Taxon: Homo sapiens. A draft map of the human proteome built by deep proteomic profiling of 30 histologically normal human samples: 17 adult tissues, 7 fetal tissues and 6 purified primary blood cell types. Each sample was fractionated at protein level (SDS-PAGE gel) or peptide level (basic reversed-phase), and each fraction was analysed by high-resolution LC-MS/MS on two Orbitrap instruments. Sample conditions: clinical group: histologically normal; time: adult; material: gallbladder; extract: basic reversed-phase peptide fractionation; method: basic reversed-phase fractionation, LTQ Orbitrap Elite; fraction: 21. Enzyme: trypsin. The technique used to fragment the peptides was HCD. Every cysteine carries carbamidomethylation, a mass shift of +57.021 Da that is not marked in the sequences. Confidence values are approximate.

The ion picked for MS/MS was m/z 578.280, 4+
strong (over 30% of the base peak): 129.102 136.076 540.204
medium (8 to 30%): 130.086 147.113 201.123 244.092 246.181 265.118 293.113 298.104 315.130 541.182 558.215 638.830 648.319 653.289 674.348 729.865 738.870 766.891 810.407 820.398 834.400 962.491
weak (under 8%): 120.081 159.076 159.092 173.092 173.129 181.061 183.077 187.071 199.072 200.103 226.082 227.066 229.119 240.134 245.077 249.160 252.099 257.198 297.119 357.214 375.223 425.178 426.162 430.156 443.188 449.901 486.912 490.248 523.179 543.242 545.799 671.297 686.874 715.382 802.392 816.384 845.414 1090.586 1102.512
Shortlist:
#1 QDAQDLYEAGEKKWGTDEVK	very strong
Elemental formula: C100H152N26O37 | Calculated monoisotopic mass: 2309.0812 Da | Matched intensity: 83% | Cleavages seen: 16 of 19
Ions assigned:
* 147.113 = y1 +K
* 246.181 = y2 +V
* 375.223 = y3 +E
* 490.248 = y4 +D
* 648.319 = y6 +GT
* 834.400 = y7 +W
* 962.491 = y8 +K
* 1090.586 = y9 +K
* 545.799 = y9++
* 638.830 = y11++ +GE
* 674.348 = y12++ +A
* 449.901 = y12+++
* 738.870 = y13++ +E
* 820.398 = y14++ +Y
* 244.092 = b2 +QD
* 315.130 = b3 +A
* 443.188 = b4 +Q
* 558.215 = b5 +D
* 671.297 = b6 +L
* 129.102 = y1-H2O
* 130.086 = y1-NH3
* 357.214 = y3-H2O
* 816.384 = y7-H2O
* 729.865 = y13-H2O++
* 226.082 = b2-H2O
* 227.066 = b2-NH3
* 297.119 = b3-H2O
* 298.104 = b3-NH3
* 425.178 = b4-H2O
* 426.162 = b4-NH3
* 540.204 = b5-H2O
* 653.289 = b6-H2O
* 159.076 = int. GT
* 187.071 = int. DA
* 200.103 = int. AQ
* 201.123 = int. DL-CO
* 229.119 = int. DL
* 245.077 = int. DE
* 257.198 = int. KK
* 265.118 = int. YE-CO
* 293.113 = int. YE
* 430.156 = int. DAQD
* 136.076 = immonium Y
* 159.092 = immonium W